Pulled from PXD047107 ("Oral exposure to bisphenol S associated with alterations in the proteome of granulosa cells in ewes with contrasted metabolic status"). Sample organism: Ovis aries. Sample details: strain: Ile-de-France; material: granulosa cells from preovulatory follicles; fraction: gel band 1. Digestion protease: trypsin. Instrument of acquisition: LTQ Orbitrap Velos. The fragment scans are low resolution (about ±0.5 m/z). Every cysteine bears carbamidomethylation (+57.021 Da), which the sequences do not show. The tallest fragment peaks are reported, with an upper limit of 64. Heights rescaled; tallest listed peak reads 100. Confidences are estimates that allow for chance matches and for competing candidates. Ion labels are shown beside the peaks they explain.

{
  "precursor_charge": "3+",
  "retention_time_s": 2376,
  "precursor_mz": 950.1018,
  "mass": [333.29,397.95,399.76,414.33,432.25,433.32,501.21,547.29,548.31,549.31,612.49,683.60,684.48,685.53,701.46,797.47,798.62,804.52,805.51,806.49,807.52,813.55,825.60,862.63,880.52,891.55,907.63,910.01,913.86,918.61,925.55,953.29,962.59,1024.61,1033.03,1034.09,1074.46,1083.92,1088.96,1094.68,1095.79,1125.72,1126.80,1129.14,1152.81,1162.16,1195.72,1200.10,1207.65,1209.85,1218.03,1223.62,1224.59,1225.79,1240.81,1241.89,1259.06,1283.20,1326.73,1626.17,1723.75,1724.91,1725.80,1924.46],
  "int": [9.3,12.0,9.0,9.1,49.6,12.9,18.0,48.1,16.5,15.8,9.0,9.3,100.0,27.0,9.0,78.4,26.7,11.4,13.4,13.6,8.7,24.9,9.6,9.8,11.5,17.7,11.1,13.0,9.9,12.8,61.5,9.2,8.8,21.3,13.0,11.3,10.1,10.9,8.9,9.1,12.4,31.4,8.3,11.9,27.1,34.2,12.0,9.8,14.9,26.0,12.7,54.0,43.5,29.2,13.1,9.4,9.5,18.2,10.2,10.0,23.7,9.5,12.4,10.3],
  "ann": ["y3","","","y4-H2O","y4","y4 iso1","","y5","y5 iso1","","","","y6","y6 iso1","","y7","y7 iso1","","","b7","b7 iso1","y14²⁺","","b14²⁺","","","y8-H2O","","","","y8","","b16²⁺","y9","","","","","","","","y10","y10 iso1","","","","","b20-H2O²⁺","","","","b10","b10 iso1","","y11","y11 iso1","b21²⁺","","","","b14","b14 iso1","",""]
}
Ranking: {"VGQLEEQCQEPCQDTVKIHDVTGR with a sodium ion in place of a proton (+21.982 Da); the site is not settled": "90%"}
Neutral mass: 2847.284 Da